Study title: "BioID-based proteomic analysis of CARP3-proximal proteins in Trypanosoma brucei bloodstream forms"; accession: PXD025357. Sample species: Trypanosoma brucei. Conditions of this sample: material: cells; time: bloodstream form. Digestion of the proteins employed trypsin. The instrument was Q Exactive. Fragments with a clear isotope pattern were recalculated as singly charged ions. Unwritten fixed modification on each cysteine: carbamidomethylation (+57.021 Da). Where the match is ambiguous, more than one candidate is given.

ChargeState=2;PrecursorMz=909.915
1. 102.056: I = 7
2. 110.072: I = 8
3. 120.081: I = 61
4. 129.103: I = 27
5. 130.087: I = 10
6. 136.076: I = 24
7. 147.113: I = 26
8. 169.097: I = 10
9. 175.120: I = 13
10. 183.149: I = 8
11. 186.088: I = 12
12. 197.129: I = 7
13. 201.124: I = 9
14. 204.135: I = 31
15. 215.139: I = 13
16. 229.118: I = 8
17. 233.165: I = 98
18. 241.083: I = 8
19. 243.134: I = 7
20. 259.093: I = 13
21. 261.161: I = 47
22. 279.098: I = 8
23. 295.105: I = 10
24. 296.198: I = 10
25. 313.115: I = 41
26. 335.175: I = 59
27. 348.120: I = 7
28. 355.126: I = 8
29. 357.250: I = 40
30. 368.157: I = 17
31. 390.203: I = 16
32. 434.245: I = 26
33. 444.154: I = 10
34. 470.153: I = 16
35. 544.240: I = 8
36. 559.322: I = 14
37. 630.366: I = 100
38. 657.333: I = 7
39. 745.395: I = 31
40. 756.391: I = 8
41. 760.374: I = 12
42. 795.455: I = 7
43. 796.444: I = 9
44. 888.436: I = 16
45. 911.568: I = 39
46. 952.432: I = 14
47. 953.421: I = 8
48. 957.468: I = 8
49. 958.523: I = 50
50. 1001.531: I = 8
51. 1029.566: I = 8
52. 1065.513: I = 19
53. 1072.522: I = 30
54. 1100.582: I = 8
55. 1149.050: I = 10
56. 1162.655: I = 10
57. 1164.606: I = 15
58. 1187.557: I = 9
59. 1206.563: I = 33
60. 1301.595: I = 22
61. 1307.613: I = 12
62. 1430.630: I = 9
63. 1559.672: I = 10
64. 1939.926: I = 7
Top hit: FIEENDYYDPVVMGK 99%
Modifications: none
Elemental formula: C83H119N17O27S
Share of listed intensity explained: 50%
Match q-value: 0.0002
Protein: Clathrin heavy chain (Tb10.70.0830, Q38B01)
Observed mass: 1817.815 Da
Residues the ladder does not order: F1-I2, E4-Y8, P10-V11
Marked peaks:
  102.056 imm E
  120.081 imm F
  129.103 y1-H2O
  130.087 y1-NH3
  136.076 imm Y
  147.113 y1
  197.129 int. PV
  204.135 y2
  215.139 int. IE-CO
  233.165 a2
  241.083 int. EE-H2O
  243.134 int. IE
  259.093 int. EE
  261.161 b2
  279.098 int. DY
  296.198 int. PVV
  335.175 y3
  390.203 b3
  434.245 y4
  630.366 y6
  745.395 y7